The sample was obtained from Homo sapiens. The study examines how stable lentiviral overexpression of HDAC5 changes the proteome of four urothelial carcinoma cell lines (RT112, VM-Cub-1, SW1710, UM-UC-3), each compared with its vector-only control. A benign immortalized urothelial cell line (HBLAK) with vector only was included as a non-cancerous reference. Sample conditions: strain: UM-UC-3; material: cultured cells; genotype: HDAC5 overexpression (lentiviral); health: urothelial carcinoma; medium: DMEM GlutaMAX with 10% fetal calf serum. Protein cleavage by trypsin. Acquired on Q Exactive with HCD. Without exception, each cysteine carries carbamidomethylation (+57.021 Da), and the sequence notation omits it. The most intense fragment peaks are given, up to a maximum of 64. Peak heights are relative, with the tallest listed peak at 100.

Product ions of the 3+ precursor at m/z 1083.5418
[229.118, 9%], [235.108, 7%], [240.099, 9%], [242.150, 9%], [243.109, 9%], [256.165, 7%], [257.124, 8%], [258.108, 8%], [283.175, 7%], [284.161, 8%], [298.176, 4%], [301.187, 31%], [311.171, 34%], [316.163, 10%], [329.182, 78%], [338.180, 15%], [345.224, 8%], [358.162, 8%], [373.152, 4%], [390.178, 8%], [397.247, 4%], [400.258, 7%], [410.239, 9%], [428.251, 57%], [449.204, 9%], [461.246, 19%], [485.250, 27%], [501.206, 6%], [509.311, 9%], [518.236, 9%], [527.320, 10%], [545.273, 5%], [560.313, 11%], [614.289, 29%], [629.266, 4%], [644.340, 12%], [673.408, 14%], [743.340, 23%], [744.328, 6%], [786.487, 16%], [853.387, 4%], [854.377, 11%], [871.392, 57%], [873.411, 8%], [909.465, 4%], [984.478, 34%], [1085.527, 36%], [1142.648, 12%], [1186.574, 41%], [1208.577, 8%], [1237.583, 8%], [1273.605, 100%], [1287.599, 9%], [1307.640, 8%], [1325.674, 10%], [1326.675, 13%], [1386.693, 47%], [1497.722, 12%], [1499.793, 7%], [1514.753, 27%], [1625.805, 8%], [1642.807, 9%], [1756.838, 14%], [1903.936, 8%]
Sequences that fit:
#1 NTLVVSFVDLEQFNQQLSTTIQEEFYR, high, 99%
Mods: none
Theoretical neutral mass: 3247.6037 Da
Error: -0.0 ppm
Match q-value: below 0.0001
Protein match: DNA replication licensing factor MCM6 (MCM6, Q14566)
Measured neutral mass: 3247.604 Da
Order not fixed by the main ion series: N1-L3, S6-Q12, Y26-R27
Assigned peaks:
338.180 → y2
485.250 → y3
614.289 → y4
743.340 → y5
871.392 → y6
984.478 → y7
1085.527 → y8
1186.574 → y9
1273.605 → y10
1386.693 → y11
1514.753 → y12
1642.807 → y13
1756.838 → y14
1903.936 → y15
329.182 → b3
428.251 → b4
527.320 → b5
853.387 → y6-H2O
854.377 → y6-NH3
1497.722 → y12-NH3
311.171 → b3-H2O
410.239 → b4-H2O
509.311 → b5-H2O
301.187 → a3
400.258 → a4
229.118 → int(DL)
235.108 → int(SF)
240.099 → int(EQ-H2O)
242.150 → int(QL)
243.109 → int(NQ)
257.124 → int(QQ)
258.108 → int(EQ)
358.162 → int(DLE)
390.178 → int(QFN)
449.204 → int(SFVD)
518.236 → int(QFNQ)